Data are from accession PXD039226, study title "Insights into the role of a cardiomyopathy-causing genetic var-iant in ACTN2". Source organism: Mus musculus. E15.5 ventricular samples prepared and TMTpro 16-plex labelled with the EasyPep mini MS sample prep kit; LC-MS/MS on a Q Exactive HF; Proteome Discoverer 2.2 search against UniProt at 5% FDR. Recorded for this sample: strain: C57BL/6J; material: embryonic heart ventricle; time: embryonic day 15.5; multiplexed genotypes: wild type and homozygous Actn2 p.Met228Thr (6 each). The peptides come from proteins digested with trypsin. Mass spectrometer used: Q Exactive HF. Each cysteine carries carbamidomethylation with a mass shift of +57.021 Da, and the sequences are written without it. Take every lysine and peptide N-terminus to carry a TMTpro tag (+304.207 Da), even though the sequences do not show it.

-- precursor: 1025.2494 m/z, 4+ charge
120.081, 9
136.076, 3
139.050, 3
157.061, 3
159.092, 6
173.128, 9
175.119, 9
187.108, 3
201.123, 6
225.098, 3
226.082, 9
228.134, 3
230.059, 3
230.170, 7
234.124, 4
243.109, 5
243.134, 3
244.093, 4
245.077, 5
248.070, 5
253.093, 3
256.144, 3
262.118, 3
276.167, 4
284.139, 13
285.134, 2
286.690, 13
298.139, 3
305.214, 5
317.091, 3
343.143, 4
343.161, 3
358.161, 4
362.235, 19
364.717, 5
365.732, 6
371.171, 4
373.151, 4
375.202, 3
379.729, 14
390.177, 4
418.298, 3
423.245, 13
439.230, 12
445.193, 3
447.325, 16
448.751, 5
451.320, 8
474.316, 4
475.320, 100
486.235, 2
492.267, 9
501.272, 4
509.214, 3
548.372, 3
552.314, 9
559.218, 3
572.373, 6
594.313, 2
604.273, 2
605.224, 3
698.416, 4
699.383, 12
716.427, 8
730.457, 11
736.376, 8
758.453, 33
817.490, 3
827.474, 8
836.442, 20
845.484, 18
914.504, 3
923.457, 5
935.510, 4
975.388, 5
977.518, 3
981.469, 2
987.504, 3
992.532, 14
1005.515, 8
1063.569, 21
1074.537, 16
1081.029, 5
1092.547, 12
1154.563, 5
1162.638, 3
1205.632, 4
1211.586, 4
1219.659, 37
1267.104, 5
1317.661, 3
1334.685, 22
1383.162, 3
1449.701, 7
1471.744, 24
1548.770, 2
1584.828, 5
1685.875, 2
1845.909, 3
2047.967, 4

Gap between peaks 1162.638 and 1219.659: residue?
Delta = 57.021; match: glycine (G) (residue mass 57.021).

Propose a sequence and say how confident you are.
1. GLPWSCSIEDVQNFLSDCTIHDGVAGVHFIYTR [very strong, 99%]

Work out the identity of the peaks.
175.119 (y1 +R), 276.167 (y2 +T), 439.230 (y3 +Y), 552.314 (y4 +I), 699.383 (y5 +F), 836.442 (y6 +H), 935.510 (y7 +V), 992.532 (y8 +G), 1063.569 (y9 +A), 1162.638 (y10 +V), 1219.659 (y11 +G), 1471.744 (y13 +HD), 736.376 (y13^2), 1584.828 (y14 +I), 1685.875 (y15 +T), 1845.909 (y16 +C), 923.457 (y16^2), 2047.967 (y18 +SD), 1081.029 (y19^2 +L), 1154.563 (y20^2 +F), 1211.586 (y21^2 +N), 362.235 (b1 +G), 475.320 (b2 +L), 572.373 (b3 +P), 758.453 (b4 +W), 845.484 (b5 +S), 1005.515 (b6 +C), 1092.547 (b7 +S), 1205.632 (b8 +I), 1334.685 (b9 +E), 1449.701 (b10 +D), 1548.770 (b11 +V), 1317.661 (y12-17), 1267.104 (y22-17^2), 827.474 (b5-18), 987.504 (b6-18), 1074.537 (b7-18), 447.325 (a2), 730.457 (a4), 817.490 (a5), 977.518 (a6), 173.128 (int(SI-28)), 201.123 (int(SI)), 225.098 (int(HD-28)), 228.134 (int(VQ)), 230.059 (int(SC-18)), 234.124 (int(NF-28)), 243.109 (int(QN)), 243.134 (int(IE)), 245.077 (int(ED)), 248.070 (int(SC)), 253.093 (int(HD)), 256.144 (int(PW-28)), 262.118 (int(NF)), 284.139 (int(PW)), 285.134 (int(HF)), 343.161 (int(DVQ)), 358.161 (int(IED)), 371.171 (int(PWS)), 375.202 (int(NFL)), 390.177 (int(QNF)), 445.193 (int(SIED)), 120.081 (imm F), 136.076 (imm Y), 159.092 (imm W), 305.214 (cleaved tag)

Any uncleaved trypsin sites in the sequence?
None.

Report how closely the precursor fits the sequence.
The error is -1.2 ppm relative to the theoretical m/z of 1025.2507.